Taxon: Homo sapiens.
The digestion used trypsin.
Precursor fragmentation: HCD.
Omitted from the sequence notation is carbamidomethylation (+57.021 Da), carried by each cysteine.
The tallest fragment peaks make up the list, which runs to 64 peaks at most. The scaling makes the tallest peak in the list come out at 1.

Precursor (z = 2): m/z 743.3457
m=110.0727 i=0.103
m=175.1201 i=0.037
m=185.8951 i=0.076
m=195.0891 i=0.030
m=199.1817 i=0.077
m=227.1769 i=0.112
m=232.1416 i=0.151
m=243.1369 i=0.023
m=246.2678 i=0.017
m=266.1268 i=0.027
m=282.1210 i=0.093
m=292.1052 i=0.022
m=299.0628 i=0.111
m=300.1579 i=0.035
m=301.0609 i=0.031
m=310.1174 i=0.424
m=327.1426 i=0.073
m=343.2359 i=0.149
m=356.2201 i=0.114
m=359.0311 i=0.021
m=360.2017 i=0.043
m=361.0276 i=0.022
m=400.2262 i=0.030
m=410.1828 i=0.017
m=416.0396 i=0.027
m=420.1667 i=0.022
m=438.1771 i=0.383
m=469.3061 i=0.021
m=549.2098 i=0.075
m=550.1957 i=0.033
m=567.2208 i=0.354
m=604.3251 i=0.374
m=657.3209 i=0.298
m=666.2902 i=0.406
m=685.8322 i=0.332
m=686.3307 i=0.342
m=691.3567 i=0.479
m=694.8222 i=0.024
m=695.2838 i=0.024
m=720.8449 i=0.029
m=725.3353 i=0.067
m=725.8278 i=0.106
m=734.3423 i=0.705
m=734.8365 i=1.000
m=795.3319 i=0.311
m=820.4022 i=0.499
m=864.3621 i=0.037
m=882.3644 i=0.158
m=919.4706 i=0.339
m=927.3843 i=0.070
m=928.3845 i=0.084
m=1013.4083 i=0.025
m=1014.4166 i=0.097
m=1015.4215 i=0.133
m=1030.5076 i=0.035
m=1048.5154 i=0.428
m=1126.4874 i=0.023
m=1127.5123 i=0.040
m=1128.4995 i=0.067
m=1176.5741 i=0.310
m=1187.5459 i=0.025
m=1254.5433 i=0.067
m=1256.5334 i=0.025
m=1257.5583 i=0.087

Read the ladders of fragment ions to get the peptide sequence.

At charge 2+, a precursor m/z of 743.3457 gives a neutral mass of 1484.677 Da.

Starting from water plus a proton (19.018), the y series reads from the C-terminus:
y1 175.1201: +156.1023 = R
y2 232.1416: +57.0215 = G
y3 360.2017: +128.0601 = Q
y5 604.3251: +244.1234 = tentatively F + P, or L/I + M, order unknown
y6 691.3567: +87.0316 = S
y7 820.4022: +129.0455 = E
y8 919.4706: +99.0684 = V
y9 1048.5154: +129.0448 = E
y10 1176.5741: +128.0587 = Q
End of the y ladder to MH+: 309.11 = a gap, not read here

b ladder from the N-terminus, baseline proton = 1.007:
b 310.1174: +309.1101 = a gap, not read here
b 438.1771: +128.0597 = Q
b 567.2208: +129.0437 = E
b 666.2902: +99.0694 = V
b 795.3319: +129.0417 = E
b 882.3644: +87.0325 = S
b 1126.4874: +244.1230 = tentatively F + P, or L/I + M, order unknown
b 1254.5433: +128.0559 = Q
Delta mass, final b ion to full peptide (MH+ minus water): 213.13 = tentatively G + R, or N + V, order unknown

Reading, N- to C-terminus: [309.1101 Da]QEVES[244.1230 Da]QGR (unresolved stretches are given as masses).

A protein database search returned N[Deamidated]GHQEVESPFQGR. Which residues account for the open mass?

N[Deamidated]GH accounts for the 309.1101 gap (calc. 309.107).
PF accounts for the 244.1230 gap (calc. 244.121).
The whole peptide comes to 1484.664 Da, against 1484.677 measured.

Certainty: confident
Explained peaks:
* 110.0727 = Imm-H
* 175.1201 = y(1)
* 195.0891 = internal GH
* 232.1416 = y(2)
* 266.1268 = internal HQ
* 282.1210 = a(3)
* 292.1052 = b(3)-H2O
* 310.1174 = b(3)
* 360.2017 = y(3)
* 410.1828 = a(4)
* 420.1667 = b(4)-H2O
* 438.1771 = b(4)
* 549.2098 = b(5)-H2O
* 550.1957 = b(5)-NH3
* 567.2208 = b(5)
* 604.3251 = y(5)
* 657.3209 = y(11)^2
* 666.2902 = b(6)
* 685.8322 = y(12)^2
* 686.3307 = y(12)^2 isotope
* 691.3567 = y(6)
* 734.3423 = parent-H2O^2
* 734.8365 = parent-NH3^2
* 795.3319 = b(7)
* 820.4022 = y(7)
* 864.3621 = b(8)-H2O
* 882.3644 = b(8)
* 919.4706 = y(8)
* 1030.5076 = y(9)-H2O
* 1048.5154 = y(9)
* 1126.4874 = b(10)
* 1176.5741 = y(10)
* 1254.5433 = b(11)